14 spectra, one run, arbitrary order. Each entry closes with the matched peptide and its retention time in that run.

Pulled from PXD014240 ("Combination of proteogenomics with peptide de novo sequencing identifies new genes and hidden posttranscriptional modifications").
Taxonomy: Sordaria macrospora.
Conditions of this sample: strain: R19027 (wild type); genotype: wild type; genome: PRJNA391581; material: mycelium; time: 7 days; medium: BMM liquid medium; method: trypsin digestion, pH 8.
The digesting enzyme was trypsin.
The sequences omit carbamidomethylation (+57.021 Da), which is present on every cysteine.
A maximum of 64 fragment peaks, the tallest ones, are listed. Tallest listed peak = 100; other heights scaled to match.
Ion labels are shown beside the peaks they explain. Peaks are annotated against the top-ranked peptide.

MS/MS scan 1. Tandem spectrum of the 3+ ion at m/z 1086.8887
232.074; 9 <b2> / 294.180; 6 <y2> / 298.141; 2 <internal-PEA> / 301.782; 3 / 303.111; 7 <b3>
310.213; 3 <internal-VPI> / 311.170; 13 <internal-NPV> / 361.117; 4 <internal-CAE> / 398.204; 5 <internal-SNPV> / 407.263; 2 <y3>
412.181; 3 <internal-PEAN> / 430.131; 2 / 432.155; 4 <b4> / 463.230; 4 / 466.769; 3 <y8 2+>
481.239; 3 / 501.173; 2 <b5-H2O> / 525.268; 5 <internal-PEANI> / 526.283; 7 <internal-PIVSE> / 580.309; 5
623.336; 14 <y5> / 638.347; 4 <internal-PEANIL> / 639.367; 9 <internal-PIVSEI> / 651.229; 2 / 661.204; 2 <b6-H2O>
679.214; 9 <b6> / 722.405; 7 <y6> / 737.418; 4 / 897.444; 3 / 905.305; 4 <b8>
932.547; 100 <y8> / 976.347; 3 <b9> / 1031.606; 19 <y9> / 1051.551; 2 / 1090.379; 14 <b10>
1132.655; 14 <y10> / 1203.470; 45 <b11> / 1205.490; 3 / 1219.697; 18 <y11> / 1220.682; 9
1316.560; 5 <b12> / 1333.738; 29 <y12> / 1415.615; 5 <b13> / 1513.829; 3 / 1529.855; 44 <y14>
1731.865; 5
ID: ACAESCPEANILVISNPVNSTVPIVSEIFK - 99%
Recorded at 110.1 min

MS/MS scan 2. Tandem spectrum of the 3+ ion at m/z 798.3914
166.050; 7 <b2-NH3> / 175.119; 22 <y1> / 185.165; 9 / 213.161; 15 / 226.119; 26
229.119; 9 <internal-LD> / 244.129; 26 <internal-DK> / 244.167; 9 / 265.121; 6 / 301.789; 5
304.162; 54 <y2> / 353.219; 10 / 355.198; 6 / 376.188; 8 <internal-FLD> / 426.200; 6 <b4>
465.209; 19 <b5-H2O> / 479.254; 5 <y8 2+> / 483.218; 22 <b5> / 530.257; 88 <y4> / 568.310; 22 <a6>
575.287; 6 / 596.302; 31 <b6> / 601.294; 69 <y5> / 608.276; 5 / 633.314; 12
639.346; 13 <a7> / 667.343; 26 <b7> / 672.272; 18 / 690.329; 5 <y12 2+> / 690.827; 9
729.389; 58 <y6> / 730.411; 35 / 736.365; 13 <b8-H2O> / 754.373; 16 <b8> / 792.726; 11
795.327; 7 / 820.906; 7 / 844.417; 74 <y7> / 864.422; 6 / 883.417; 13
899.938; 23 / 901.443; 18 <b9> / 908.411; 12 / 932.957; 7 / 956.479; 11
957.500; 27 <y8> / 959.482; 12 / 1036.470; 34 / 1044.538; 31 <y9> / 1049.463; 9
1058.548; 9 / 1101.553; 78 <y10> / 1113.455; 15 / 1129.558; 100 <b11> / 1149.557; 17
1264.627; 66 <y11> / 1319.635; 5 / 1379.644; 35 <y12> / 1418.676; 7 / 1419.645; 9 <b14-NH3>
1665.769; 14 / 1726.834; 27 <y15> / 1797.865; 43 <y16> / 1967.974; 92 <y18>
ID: [Gln->pyro-Glu]-QADKGLASFLDYGSIDKAPEER - 99%
Recorded at 69.8 min

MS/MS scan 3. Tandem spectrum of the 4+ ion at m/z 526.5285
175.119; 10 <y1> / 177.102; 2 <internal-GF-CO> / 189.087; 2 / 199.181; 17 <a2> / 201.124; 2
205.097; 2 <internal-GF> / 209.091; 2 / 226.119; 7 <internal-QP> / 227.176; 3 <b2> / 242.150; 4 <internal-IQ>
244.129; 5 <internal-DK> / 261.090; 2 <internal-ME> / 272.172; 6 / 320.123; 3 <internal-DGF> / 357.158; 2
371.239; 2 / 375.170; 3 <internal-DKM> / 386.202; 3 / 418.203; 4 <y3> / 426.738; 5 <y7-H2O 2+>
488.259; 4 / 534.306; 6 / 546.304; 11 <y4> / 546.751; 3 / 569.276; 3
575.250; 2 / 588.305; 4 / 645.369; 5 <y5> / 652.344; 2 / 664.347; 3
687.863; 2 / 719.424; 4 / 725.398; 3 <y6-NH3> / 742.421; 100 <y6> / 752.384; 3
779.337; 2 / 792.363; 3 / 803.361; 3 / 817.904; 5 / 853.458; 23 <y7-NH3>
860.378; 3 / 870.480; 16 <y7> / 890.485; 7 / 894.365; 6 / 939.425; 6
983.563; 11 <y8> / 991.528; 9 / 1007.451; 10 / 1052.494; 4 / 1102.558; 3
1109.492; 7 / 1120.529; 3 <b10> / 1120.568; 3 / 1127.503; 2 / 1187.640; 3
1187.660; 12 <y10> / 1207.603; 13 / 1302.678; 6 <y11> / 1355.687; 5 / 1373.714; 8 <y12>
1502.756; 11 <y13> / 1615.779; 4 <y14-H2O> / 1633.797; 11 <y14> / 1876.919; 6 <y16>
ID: ILDKMEADGFIQPVKQDR - 99%
Recorded at 45.4 min

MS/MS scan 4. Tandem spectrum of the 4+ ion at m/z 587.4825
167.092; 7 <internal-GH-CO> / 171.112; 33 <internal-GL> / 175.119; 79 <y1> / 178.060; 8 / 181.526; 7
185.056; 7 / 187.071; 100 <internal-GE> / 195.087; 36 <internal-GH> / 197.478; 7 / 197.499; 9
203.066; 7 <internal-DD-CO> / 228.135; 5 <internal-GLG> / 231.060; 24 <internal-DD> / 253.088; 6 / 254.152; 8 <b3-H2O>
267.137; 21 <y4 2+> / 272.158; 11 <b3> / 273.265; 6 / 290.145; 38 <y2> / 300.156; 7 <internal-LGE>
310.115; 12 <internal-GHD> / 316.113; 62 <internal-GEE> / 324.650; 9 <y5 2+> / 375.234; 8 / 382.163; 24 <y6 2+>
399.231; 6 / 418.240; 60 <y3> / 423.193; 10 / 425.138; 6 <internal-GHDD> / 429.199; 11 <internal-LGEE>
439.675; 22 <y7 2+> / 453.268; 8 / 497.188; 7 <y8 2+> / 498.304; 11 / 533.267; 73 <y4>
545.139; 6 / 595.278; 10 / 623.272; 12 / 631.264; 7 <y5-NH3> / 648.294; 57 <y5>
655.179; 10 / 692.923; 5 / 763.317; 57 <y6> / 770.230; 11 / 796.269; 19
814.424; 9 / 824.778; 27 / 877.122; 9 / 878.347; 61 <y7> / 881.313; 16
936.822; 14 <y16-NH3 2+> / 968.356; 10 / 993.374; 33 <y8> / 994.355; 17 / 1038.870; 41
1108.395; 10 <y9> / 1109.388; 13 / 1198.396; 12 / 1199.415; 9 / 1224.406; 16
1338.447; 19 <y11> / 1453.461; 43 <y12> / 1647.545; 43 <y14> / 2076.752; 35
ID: TGLGEELGHDDDDDDDDDKDR - 99%
Recorded at 20.6 min

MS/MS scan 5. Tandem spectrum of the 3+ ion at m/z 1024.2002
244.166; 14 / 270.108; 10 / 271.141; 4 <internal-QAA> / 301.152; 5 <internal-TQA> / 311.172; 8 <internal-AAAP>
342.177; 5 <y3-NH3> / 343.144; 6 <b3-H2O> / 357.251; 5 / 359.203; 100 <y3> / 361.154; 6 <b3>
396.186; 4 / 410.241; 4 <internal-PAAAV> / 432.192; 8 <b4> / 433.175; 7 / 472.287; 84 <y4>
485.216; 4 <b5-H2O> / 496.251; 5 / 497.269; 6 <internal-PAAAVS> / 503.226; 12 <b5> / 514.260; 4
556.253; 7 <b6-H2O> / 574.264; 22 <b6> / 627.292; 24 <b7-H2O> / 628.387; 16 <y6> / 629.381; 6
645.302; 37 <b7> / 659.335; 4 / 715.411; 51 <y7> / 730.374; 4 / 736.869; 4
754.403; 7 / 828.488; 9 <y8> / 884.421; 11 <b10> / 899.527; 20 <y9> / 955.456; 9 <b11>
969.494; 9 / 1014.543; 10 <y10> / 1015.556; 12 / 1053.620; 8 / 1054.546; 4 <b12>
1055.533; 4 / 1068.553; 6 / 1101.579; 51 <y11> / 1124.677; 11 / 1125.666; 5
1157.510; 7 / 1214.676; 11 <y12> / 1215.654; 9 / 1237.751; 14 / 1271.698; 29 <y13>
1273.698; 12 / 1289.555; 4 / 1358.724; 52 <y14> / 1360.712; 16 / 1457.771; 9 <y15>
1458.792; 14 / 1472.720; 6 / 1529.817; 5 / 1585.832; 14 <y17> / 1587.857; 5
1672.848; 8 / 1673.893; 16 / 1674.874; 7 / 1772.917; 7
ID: MTQAAAAPAAAVSSAVSGAVSGISDAISGVLPSR - 99%
Recorded at 107.4 min

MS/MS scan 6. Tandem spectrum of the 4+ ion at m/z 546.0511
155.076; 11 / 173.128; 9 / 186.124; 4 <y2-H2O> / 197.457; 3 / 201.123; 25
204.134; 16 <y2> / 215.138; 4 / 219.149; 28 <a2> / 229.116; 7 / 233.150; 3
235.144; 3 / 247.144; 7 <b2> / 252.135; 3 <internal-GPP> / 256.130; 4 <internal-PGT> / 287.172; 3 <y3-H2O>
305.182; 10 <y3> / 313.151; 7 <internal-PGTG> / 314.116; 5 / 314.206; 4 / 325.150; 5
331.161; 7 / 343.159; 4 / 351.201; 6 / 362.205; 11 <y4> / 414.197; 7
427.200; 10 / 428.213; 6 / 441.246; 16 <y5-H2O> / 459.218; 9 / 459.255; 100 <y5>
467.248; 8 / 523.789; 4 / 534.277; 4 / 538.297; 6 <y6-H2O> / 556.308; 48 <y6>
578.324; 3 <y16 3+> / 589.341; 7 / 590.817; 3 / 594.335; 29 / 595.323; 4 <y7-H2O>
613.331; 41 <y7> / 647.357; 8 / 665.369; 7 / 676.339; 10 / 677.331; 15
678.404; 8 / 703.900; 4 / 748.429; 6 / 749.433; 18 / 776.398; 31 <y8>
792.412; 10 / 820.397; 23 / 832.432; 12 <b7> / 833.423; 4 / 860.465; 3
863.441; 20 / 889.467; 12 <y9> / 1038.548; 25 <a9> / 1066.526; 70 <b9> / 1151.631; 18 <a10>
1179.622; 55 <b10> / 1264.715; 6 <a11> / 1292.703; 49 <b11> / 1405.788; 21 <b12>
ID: FVDSNRLPHLLLYGPPGTGK - 99%
Recorded at 60.1 min

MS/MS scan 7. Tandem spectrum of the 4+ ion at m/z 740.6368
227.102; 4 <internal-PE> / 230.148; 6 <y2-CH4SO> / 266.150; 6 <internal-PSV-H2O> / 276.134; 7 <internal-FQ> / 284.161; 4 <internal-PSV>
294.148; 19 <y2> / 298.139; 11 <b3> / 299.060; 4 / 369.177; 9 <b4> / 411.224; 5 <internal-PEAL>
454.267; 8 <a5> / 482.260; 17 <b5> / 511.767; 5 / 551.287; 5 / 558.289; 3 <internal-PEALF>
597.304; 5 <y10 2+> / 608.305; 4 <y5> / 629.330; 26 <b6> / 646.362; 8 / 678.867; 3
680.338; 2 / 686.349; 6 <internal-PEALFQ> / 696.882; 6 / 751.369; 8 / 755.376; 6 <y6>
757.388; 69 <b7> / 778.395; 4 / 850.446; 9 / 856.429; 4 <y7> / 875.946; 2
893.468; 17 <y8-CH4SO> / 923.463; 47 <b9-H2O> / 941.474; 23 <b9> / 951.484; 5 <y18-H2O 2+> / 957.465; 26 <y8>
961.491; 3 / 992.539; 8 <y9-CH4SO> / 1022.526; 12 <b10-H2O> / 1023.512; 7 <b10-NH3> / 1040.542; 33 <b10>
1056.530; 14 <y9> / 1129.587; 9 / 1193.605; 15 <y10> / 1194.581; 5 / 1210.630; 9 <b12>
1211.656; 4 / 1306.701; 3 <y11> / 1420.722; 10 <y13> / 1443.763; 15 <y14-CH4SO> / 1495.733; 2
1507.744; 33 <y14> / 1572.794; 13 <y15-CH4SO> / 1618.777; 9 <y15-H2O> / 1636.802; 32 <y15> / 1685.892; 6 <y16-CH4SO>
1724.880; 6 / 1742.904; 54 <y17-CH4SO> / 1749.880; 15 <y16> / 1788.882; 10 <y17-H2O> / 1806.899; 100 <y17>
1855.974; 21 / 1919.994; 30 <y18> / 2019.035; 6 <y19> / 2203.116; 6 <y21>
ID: APEALFQPSVLGLESGGIHVTTFNSIM[Oxidation]K - 98%
Recorded at 83.6 min

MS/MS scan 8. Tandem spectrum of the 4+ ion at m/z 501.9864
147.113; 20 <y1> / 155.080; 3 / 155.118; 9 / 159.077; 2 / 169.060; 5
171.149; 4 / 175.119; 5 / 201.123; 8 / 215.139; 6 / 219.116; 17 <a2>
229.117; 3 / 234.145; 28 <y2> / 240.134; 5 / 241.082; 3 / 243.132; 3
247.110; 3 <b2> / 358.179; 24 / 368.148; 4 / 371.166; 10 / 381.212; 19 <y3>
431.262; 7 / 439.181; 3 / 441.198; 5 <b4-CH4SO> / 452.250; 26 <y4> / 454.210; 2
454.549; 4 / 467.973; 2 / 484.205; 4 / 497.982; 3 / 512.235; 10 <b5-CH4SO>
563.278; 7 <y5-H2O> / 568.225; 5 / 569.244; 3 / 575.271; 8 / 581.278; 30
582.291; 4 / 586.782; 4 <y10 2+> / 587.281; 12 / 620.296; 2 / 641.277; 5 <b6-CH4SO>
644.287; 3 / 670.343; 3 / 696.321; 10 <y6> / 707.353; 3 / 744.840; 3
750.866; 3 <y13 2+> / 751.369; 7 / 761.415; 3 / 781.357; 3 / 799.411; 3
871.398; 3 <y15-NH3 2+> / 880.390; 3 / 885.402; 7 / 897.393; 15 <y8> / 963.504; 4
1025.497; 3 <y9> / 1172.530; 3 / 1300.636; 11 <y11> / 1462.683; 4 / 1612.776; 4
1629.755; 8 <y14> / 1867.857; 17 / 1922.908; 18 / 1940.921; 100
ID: M[Oxidation]VEEAEKFKSNDEAFSK - 99%
Recorded at 19.0 min

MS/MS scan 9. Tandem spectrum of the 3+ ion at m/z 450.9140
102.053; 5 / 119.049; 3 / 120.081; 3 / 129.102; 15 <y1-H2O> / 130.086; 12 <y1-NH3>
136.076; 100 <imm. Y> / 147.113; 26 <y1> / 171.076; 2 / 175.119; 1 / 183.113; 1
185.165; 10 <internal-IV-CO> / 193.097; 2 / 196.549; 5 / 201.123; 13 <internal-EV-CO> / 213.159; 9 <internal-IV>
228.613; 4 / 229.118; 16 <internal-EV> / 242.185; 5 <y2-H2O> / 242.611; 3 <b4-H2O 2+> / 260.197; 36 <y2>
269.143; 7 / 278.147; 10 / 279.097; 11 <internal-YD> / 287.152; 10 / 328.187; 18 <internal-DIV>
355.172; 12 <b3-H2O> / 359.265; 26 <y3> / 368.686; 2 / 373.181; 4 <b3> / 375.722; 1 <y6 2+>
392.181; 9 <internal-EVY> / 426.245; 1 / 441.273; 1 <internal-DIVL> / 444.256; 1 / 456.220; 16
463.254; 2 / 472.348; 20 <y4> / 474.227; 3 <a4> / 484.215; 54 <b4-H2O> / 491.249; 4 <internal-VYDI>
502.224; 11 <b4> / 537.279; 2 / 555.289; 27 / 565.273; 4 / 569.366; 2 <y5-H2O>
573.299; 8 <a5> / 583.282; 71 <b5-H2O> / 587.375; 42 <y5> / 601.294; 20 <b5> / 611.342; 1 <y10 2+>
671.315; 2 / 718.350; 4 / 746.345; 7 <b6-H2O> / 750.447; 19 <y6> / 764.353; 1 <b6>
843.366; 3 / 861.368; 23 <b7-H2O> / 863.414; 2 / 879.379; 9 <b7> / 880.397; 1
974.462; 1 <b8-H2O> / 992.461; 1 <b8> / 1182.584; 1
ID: ESREVYDIVLK - 99%
Recorded at 41.6 min

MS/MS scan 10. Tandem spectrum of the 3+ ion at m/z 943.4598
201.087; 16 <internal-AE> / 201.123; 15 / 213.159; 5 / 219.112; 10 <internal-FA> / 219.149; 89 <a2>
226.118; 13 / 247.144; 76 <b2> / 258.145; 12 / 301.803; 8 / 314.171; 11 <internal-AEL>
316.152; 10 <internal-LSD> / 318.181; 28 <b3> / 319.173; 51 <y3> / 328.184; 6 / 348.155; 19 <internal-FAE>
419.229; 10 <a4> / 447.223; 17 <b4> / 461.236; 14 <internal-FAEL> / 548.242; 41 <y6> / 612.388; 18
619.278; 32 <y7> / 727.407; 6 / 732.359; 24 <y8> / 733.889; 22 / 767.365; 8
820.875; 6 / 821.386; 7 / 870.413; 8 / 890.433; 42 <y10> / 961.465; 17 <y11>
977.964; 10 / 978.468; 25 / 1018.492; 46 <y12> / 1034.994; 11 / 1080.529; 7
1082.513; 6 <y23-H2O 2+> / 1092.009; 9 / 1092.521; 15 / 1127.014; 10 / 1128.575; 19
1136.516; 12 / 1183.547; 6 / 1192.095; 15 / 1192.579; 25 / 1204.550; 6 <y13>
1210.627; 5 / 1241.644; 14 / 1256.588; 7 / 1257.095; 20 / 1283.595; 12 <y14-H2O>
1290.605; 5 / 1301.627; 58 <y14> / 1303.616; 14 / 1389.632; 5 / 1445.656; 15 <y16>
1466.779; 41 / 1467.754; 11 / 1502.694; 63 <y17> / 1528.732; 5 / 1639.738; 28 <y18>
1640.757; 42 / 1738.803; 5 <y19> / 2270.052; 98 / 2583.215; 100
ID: VFAELSDLSQVHGGSPWGAGTLAGGDGSR - 99%
Looks chimeric with: SIGYPQLCLQDGPLGIR (2+), giving 201.123 -> b2 | 258.145 -> b3 | 727.407 -> y7 | 1128.575 -> y10 | 1466.779 -> y13
Recorded at 78.1 min

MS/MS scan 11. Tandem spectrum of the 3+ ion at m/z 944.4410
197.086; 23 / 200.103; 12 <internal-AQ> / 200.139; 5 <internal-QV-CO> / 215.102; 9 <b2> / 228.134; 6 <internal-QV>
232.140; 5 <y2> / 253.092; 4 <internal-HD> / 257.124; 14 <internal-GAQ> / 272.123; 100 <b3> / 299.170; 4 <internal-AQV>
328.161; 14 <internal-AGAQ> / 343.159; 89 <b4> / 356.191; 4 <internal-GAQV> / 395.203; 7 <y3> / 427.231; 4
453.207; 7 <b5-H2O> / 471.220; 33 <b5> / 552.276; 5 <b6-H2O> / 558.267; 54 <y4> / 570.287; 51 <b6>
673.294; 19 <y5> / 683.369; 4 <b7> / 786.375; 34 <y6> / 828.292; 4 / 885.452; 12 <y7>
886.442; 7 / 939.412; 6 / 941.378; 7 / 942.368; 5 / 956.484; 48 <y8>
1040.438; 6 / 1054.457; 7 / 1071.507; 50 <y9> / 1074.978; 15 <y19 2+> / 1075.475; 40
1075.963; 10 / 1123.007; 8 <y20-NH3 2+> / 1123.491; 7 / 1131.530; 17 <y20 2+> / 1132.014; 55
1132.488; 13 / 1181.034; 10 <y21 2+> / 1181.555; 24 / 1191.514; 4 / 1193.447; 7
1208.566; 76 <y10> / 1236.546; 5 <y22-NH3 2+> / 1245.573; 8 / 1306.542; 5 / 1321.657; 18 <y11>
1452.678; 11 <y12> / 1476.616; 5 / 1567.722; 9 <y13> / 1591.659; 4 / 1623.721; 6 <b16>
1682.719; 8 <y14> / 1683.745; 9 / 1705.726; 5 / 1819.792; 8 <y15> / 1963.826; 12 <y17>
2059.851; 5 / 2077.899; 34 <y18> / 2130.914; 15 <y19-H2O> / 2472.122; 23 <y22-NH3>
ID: [Acetyl]-TAGAQVIANSGHDDMIHDAVLDYYGR - 99%
Recorded at 71.9 min

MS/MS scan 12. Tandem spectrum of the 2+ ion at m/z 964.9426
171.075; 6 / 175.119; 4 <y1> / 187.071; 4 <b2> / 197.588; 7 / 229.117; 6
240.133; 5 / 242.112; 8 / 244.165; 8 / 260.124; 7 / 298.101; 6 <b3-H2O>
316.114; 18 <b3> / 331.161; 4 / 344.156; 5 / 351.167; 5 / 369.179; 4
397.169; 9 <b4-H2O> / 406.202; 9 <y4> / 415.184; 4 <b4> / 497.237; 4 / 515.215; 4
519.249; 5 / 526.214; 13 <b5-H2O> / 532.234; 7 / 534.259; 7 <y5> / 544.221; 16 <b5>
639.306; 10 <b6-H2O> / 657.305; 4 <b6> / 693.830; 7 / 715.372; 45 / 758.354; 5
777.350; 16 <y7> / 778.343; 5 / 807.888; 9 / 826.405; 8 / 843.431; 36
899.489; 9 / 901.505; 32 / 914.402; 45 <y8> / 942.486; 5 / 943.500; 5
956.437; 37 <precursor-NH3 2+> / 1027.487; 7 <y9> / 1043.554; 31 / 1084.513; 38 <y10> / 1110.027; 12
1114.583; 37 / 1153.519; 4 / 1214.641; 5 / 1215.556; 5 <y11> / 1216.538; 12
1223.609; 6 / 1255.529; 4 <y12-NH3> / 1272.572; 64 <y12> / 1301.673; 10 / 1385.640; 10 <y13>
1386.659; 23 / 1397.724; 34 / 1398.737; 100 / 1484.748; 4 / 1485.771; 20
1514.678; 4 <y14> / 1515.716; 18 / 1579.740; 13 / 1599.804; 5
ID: EGEVEIGMGIHNEQGSSR - 99%
Looks chimeric with: TSAANSPSVATVQPVSQER (2+), giving 260.124 -> b3 | 331.161 -> b4 | 519.249 -> y4 | 532.234 -> b6 | 715.372 -> y6 | 843.431 -> y7 | 1114.583 -> y10 | 1397.724 -> y13
Recorded at 31.5 min

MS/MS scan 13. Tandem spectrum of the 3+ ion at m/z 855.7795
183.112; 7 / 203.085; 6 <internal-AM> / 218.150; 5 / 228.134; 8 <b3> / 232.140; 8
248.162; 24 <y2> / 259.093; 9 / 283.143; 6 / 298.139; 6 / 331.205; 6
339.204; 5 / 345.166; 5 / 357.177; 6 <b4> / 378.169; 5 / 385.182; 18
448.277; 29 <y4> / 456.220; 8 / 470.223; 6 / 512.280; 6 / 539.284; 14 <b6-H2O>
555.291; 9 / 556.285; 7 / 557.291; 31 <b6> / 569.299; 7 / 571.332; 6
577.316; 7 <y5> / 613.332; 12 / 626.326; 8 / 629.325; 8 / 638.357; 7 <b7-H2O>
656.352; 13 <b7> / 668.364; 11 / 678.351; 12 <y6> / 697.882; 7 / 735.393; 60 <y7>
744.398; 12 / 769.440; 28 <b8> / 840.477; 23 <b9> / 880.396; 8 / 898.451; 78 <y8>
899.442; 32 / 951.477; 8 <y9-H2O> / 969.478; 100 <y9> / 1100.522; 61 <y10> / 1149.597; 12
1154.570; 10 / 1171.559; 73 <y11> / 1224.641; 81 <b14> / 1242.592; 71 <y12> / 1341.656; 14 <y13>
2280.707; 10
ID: VGAESIVLAGGAQAVAAMAYGTESITK - 99%
Recorded at 94.2 min

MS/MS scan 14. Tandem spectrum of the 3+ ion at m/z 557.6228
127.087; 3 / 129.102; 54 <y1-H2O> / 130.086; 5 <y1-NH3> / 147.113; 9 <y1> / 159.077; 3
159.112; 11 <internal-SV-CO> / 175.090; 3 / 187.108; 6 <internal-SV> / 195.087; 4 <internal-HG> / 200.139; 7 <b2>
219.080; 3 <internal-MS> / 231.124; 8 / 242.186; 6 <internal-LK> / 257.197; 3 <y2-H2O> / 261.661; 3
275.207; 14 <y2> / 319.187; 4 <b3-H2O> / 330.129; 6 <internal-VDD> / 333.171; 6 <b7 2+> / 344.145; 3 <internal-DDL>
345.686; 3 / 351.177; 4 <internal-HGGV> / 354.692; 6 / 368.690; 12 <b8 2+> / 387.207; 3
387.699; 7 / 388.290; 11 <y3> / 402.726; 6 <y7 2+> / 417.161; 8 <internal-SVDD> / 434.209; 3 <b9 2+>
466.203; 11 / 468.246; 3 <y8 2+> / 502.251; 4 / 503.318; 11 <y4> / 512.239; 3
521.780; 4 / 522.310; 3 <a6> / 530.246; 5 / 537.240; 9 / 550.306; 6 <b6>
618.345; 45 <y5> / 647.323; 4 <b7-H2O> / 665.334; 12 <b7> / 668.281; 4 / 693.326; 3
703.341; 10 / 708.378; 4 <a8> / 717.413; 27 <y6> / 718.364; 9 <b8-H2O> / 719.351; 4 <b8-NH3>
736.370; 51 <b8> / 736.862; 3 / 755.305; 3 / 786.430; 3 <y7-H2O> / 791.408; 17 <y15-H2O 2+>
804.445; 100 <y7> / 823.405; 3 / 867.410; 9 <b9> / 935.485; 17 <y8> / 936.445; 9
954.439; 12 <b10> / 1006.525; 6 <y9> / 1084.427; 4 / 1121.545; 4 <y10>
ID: AKHGGVDAMSVDDLKK - 99%
Recorded at 13.7 min